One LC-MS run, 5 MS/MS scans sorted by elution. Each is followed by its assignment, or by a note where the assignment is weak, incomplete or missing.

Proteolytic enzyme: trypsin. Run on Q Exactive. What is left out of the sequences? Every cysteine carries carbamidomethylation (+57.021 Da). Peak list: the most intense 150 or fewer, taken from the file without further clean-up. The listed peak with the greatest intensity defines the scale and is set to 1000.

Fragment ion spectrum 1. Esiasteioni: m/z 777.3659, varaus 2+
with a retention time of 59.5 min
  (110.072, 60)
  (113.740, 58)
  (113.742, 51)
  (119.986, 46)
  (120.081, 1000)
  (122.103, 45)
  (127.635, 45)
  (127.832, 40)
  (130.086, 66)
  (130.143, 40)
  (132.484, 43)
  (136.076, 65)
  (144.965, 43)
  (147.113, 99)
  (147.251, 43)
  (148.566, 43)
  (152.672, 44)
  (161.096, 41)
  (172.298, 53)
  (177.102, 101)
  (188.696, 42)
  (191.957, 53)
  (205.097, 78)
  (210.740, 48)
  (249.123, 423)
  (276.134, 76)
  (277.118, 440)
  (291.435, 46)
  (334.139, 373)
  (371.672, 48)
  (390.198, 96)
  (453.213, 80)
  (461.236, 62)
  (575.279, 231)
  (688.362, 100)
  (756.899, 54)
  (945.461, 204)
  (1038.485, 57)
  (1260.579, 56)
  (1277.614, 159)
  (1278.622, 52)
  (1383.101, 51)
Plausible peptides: unknown
Measured neutral mass: 1552.717 Da

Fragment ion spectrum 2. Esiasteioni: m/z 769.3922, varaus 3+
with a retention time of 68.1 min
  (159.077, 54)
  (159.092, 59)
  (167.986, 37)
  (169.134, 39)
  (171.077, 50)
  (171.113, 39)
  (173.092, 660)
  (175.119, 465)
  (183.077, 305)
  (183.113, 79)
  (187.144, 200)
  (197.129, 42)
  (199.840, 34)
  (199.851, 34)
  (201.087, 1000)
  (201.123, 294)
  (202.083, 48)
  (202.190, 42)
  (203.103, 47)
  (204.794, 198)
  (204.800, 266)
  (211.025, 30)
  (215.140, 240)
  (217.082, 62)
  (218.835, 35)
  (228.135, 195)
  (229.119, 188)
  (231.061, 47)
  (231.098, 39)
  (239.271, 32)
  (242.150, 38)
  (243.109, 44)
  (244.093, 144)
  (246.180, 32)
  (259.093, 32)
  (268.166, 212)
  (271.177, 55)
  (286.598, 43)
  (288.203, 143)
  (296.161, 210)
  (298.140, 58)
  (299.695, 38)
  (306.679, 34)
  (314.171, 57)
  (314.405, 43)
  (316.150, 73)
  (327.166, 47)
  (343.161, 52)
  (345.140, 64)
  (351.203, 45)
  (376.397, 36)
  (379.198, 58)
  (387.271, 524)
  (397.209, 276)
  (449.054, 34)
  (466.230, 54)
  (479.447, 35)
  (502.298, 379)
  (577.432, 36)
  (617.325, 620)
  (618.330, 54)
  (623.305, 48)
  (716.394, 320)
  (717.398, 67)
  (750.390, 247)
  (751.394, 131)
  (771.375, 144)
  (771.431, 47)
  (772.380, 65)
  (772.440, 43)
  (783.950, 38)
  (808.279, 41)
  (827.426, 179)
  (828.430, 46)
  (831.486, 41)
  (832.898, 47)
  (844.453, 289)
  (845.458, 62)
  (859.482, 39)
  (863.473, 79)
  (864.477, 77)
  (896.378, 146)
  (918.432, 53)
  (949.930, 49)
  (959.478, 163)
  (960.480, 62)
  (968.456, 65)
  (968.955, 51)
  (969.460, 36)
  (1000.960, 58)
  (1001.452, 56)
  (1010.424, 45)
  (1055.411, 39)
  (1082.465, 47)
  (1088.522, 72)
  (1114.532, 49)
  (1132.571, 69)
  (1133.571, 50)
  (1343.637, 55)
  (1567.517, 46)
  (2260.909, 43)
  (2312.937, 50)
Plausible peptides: no confident match
Measured neutral mass: 2305.155 Da

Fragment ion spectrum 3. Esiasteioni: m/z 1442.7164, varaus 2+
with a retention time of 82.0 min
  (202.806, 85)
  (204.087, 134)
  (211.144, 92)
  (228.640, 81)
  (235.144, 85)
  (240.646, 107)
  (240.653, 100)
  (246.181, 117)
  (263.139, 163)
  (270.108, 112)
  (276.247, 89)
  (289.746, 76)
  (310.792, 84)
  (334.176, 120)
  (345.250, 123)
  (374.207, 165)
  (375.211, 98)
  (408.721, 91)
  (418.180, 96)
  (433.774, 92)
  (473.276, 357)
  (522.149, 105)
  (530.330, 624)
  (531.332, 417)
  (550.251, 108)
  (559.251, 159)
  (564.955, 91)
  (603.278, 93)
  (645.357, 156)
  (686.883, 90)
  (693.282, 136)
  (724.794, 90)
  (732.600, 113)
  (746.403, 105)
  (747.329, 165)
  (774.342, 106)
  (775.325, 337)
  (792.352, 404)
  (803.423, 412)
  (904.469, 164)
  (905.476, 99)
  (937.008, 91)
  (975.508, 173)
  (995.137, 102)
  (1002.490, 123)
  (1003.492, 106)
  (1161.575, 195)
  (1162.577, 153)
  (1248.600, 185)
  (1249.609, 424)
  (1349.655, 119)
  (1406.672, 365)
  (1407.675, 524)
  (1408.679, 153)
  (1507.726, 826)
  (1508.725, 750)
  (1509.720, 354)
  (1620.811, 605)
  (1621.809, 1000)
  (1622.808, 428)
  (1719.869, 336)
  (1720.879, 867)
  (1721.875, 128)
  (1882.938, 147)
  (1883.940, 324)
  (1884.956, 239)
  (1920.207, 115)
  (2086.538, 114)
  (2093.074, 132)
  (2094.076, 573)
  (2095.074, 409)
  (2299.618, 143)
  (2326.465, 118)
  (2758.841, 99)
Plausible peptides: no confident match
Measured neutral mass: 2883.418 Da

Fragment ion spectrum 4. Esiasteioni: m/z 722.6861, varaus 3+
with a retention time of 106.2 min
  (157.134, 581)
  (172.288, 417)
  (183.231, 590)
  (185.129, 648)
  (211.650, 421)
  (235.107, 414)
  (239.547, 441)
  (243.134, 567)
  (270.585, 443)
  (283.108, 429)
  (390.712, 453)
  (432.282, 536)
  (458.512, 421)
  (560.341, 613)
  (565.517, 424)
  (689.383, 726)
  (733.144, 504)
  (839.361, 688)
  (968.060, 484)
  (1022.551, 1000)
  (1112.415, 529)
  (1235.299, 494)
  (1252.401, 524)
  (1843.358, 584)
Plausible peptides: {"YSDQTIMYAAGYLEGALTAK": "85%"}
Precursor mass error: +0.6 ppm
Intensity explained: 28%
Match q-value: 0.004
Measured neutral mass: 2165.036 Da
Labelled peaks:
  432.282 y4
  560.341 y6
  689.383 y7
  1022.551 y10
  839.361 b7

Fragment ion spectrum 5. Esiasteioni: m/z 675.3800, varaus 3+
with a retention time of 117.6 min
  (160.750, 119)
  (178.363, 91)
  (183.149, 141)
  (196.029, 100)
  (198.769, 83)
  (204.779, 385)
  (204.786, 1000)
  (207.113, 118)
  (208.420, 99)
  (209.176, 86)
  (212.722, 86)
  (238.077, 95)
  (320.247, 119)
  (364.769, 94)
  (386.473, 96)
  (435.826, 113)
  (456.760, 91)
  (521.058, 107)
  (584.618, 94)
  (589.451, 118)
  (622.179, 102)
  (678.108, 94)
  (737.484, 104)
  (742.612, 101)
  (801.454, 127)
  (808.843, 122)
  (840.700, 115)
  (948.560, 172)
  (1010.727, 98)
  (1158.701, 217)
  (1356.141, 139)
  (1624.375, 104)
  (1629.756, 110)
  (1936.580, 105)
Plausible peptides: no reliable match
Measured neutral mass: 2023.118 Da